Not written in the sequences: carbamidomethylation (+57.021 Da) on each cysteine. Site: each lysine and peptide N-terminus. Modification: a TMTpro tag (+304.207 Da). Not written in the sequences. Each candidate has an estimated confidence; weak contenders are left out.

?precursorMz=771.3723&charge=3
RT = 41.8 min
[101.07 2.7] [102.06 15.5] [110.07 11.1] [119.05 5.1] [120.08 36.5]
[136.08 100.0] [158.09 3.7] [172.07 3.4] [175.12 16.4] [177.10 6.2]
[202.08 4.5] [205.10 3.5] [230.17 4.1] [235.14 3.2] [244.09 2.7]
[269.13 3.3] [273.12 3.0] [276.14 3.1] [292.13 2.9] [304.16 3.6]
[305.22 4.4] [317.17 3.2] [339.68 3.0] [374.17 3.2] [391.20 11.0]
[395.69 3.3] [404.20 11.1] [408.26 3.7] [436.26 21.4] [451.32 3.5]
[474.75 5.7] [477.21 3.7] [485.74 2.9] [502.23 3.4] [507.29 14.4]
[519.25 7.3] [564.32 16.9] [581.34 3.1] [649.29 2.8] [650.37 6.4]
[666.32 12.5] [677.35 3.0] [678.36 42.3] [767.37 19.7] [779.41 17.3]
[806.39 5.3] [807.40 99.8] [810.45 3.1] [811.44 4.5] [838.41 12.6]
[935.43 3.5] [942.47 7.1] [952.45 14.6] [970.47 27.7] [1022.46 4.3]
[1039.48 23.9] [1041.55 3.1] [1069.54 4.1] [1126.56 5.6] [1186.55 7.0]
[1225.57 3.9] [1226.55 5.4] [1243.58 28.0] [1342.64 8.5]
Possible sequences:
#1 MAGNEYVGFSNATFQSER (99%)
PTMs: only the fixed ones; Monoisotopic mass: 2311.0864 Da; Matched intensity: 88%; Bond coverage: 17 of 17; Protein: Glutaminase kidney isoform, mitochondrial (Gls, D3Z7P3); Location: 370-387; Precursor neutral mass: 2311.095 Da
Fragment matches: 101.07 imm(Q); 102.06 imm(E); 120.08 imm(F); 136.08 imm(Y); 158.09 y1-NH3+; 172.07 internal GN; 175.12 y1+; 177.10 internal GF-CO; 202.08 internal SN; 205.10 internal GF; 244.09 internal NE; 273.12 internal SNA; 276.14 internal FQ; 292.13 internal GFS; 304.16 y2+; 305.22 intact tag; 374.17 y3-NH3+; 391.20 y3+; 408.26 a1+; 436.26 b1+; 502.23 y4-NH3+; 507.29 b2+; 519.25 y4+; 564.32 b3+; 649.29 y5-NH3+; 666.32 y5+; 678.36 b4+; 767.37 y6+; 779.41 a5+; 807.40 b5+; 838.41 y7+; 935.43 y8-NH3+; 942.47 a6+; 952.45 y8+; 970.47 b6+; 1022.46 y9-NH3+; 1039.48 y9+; 1069.54 b7+; 1126.56 b8+; 1186.55 y10+; 1225.57 y11-H2O+; 1226.55 y11-NH3+; 1243.58 y11+; 1342.64 y12+

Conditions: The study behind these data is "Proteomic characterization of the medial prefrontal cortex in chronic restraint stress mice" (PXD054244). Material from Mus musculus was analysed. Experimental condition: material: medial prefrontal cortex. Enzyme: trypsin. The spectra were recorded on Orbitrap Fusion Lumos.